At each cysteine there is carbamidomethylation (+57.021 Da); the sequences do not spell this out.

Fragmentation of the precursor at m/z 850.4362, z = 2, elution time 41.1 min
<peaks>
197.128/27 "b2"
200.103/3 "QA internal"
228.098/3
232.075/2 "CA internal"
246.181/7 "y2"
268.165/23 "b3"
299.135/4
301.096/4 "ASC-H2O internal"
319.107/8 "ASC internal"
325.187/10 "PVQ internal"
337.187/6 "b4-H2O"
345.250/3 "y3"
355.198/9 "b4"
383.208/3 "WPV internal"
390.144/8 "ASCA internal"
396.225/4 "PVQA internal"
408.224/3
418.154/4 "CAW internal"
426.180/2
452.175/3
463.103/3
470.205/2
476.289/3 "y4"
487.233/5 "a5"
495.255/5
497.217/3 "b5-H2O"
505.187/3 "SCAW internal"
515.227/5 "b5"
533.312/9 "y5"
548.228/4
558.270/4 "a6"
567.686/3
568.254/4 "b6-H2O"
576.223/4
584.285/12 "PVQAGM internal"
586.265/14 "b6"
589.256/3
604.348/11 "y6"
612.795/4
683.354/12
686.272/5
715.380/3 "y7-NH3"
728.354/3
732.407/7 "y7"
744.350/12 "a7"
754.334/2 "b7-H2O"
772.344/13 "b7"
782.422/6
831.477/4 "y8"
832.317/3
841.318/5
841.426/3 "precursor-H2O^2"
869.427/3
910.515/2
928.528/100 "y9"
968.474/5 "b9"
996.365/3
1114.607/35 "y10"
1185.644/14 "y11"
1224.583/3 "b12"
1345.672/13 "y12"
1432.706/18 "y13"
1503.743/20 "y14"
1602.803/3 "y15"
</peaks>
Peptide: PVASCAWPVQAGMVVK, probability 99%
Molecular formula: C76H122N20O20S2
Bonds covered: 14 of 15
Protein match: NADH-ubiquinone oxidoreductase 78 kDa subunit, mitochondrial (CTHT_0005960, G0RYA1)
Position in protein: 98-113
Species: Chaetomium thermophilum

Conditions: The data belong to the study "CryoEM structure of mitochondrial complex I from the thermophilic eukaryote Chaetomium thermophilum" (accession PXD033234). Taxonomy: Thermochaetoides thermophila. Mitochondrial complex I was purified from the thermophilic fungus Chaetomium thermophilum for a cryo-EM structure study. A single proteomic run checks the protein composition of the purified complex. Recorded for this sample: material: purified mitochondrial complex I. Proteolysis: trypsin. Instrument used: Orbitrap Fusion Lumos. Fragmentation used: HCD.